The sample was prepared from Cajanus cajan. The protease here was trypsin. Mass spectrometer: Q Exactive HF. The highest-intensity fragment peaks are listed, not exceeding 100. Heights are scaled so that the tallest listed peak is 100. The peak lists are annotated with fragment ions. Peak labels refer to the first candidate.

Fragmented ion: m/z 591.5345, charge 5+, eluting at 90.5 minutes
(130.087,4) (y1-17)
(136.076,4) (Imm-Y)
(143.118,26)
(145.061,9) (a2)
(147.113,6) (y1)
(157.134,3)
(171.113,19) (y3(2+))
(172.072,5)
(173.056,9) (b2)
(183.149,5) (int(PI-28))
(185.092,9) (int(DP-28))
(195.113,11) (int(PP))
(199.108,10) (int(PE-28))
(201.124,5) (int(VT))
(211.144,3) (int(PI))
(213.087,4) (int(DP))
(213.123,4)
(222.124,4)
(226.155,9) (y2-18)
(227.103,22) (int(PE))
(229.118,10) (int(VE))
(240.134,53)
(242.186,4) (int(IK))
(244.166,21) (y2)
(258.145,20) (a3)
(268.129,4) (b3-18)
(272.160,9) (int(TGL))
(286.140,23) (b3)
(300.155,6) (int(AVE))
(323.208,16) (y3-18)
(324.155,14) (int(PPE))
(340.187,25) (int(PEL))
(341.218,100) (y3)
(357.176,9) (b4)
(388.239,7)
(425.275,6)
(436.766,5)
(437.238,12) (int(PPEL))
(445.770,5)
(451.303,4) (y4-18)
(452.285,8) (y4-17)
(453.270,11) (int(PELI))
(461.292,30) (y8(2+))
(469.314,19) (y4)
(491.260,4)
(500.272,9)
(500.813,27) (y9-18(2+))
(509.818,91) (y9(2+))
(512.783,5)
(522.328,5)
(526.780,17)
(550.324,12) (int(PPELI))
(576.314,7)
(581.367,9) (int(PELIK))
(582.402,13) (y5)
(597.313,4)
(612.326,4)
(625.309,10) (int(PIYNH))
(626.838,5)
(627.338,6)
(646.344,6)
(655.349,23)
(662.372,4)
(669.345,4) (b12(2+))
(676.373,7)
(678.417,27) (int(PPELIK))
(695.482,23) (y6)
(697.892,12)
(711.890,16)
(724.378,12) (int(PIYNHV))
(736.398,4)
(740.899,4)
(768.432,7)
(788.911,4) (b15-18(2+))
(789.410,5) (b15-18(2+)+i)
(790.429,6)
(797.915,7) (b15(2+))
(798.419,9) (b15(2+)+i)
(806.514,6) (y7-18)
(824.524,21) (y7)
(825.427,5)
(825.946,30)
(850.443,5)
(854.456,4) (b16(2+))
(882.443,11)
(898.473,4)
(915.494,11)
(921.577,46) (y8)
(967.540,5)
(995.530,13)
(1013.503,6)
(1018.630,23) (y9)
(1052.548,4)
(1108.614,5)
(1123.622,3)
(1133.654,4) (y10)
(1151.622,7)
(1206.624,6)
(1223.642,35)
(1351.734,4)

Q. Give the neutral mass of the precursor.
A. 2952.636 Da, i.e. (m/z − 1.00728) × 5.

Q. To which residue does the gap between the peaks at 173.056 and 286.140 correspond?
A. Difference 113.084, in line with leucine or isoleucine (L/I) (residue mass 113.084).

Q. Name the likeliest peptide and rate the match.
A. DGIAVEKPIYNHVTGLLDPPELIKPPK
Confidence: very high, 99%